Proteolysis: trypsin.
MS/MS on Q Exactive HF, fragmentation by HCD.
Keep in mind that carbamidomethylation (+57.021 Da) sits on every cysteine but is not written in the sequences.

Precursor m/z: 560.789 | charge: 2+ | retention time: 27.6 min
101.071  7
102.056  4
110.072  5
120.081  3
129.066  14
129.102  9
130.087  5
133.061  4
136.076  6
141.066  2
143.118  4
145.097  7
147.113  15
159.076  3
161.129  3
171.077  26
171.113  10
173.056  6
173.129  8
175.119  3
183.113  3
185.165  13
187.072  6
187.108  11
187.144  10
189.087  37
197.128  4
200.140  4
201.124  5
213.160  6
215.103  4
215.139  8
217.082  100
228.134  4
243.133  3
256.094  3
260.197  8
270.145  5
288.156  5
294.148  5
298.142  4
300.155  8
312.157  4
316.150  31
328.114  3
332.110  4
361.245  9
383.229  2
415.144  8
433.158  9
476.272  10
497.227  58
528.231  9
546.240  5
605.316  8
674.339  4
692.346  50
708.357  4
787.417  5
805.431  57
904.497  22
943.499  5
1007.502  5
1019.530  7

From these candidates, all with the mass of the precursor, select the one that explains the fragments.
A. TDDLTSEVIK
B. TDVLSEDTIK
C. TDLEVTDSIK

Result: B, TDVLSEDTIK. Matched b and y ions by option: 7 for A, 11 for B and 5 for C.

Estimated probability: 0.99
Assigned peaks: 147.113 is y1 +K, 260.197 is y2 +I, 361.245 is y3 +T, 476.272 is y4 +D, 605.316 is y5 +E, 692.346 is y6 +S, 805.431 is y7 +L, 904.497 is y8 +V, 1019.530 is y9 +D, 217.082 is b2 +TD, 316.150 is b3 +V, 129.102 is y1-H2O, 130.087 is y1-NH3, 674.339 is y6-H2O, 787.417 is y7-H2O, 298.142 is b3-H2O, 189.087 is a2, 288.156 is a3, 173.129 is int LS-CO, 183.113 is int LS-H2O, 185.165 is int VL-CO, 187.108 is int DV-CO, 187.144 is int TI-CO, 197.128 is int TI-H2O, 201.124 is int LS, 213.160 is int VL, 215.103 is int DV, 215.139 is int TI, 332.110 is int SED, 433.158 is int SEDT, 102.056 is imm(E)